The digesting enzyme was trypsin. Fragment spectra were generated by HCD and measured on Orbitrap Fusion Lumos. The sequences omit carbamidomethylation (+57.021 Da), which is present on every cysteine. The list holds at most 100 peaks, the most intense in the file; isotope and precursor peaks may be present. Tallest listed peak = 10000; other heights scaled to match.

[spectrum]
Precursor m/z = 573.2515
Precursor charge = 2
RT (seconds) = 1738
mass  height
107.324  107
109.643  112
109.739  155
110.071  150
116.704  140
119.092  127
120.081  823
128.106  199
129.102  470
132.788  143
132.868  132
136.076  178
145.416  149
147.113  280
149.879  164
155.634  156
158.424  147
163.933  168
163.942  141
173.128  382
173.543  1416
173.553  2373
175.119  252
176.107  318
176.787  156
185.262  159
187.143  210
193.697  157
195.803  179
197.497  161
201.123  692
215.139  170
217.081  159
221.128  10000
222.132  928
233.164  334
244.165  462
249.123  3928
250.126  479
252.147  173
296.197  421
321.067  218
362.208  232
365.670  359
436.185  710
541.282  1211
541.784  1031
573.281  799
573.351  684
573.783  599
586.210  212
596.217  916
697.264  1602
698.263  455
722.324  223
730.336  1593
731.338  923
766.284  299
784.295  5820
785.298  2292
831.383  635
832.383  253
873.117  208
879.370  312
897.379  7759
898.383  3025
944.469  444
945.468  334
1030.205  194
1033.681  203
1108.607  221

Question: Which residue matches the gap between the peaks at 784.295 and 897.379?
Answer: gap=113.084; residue=leucine or isoleucine (L/I); residue mass=113.084

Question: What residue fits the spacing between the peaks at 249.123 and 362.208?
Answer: A residue mass of 113.084, that of leucine or isoleucine (L/I), matches the observed gap of 113.085.

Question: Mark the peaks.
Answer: 147.113: y1 +K, 436.185: y3 +CE, 596.217: y4 +C, 697.264: y5 +T, 784.295: y6 +S, 897.379: y7 +L, 249.123: b2 +TF, 362.208: b3 +L, 129.102: y1-H2O, 766.284: y6-H2O, 879.370: y7-H2O, 221.128: a2, 173.128: LS-CO internal, 201.123: LS internal, 321.067: CC internal, 120.081: immonium F, 222.132: a2+i, 250.126: b2+i, 698.263: y5+i, 785.298: y6+i, 898.383: y7+i

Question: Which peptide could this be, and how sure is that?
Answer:
1. TFLSTCCEK | confident

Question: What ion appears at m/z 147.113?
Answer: For m/z 147.113, the assignment is y1: the last residue (K), charge 1+.

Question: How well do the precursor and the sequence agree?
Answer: The mass error is -0.7 ppm, as the calculated m/z is 573.2519.

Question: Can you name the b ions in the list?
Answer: b2 and b3.

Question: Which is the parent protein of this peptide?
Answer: Proto-oncogene vav (Vav1, P27870), residues 77 to 85.